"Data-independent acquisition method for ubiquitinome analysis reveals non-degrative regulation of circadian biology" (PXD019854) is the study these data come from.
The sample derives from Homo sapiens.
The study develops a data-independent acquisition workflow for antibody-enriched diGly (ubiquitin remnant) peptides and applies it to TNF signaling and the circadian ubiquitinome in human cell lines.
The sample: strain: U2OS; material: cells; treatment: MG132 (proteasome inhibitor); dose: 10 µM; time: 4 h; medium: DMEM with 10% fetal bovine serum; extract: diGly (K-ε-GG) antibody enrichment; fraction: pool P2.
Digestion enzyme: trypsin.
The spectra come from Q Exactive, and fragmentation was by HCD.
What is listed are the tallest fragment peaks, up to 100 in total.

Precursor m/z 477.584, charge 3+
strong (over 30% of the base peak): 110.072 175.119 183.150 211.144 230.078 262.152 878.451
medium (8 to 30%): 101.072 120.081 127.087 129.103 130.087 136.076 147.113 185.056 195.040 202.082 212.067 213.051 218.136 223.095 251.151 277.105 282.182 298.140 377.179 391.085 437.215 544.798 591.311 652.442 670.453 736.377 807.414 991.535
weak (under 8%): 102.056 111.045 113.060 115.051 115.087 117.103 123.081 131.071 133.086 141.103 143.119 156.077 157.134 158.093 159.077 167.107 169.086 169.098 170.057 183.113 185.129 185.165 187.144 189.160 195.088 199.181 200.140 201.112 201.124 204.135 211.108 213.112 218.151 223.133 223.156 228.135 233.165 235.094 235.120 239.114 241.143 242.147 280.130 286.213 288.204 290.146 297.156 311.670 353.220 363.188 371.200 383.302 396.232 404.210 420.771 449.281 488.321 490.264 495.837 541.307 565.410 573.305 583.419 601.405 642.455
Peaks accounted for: [(120.081, "immonium F"), (158.093, "y1-NH3"), (175.119, "y1"), (202.082, "a2"), (212.067, "b2-H2O"), (213.051, "b2-NH3"), (230.078, "b2"), (282.182, "int(PLA)"), (290.146, "y2"), (353.220, "int(PLAA)"), (404.210, "y6^2+"), (437.215, "y3"), (544.798, "y9^2+"), (736.377, "y5"), (807.414, "y6"), (878.451, "y7"), (991.535, "y8")]
ID: DNIPLAAGK[GG]FDR
Estimated probability: 0.99
Molecular formula: C62H99N19O20; Explained intensity: 33%; Bond coverage: 9 of 11; From protein: Phosphatidylinositol polyphosphate 5-phosphatase type IV (INPP5E, Q9NRR6); Location: 600-611; Observed mass: 1429.730 Da; Residues whose order the peaks leave open: D1-N2, G8-K9